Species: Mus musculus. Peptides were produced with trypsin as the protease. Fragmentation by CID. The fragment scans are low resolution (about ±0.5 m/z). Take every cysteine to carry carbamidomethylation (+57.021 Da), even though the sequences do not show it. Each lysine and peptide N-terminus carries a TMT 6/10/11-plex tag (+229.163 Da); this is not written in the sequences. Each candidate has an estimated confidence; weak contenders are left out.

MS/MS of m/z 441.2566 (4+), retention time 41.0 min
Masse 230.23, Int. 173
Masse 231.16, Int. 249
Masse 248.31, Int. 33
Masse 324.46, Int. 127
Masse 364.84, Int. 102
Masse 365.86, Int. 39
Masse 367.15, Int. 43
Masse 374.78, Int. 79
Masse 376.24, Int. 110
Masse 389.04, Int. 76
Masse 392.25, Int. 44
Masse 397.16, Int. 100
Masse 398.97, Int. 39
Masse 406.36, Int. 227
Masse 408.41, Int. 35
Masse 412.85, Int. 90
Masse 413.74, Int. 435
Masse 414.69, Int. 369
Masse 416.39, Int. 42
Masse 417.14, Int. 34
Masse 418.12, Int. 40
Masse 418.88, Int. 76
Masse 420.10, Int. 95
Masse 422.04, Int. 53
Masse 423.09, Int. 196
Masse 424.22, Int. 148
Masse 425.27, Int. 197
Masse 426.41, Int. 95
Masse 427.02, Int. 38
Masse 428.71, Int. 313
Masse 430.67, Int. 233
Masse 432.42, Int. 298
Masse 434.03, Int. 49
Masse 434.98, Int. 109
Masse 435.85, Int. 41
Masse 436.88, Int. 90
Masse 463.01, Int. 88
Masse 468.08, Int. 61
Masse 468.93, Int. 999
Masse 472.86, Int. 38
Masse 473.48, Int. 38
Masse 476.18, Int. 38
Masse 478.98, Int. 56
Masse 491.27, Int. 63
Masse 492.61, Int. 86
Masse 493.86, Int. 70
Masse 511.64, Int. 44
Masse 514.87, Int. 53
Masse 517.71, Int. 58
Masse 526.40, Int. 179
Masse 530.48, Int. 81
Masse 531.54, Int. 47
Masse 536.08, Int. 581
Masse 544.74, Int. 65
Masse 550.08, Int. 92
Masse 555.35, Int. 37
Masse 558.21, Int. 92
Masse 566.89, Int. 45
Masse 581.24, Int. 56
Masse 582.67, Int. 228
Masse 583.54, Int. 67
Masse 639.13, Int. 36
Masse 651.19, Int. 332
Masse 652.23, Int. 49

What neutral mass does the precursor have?
1760.997 Da = 4 × (m/z − 1.00728).

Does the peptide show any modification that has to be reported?
Nope.

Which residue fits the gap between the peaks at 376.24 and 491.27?
The spacing of 115.03 matches aspartate (D), whose residue mass is 115.03.

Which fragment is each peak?
- y1, 376.24
- y2, 491.27
- y5^2, 468.93
- y6^2, 526.40
- y7^2, 582.67
- b5^2, 413.74
- b7^2, 558.21
- precursor-H2O^4, 436.88

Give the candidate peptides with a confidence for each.
RVILDCERDK, near certain, 99%

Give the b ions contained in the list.
b5 and b7.

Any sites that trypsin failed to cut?
Missed cleavage count: 2; located after R1 and R8.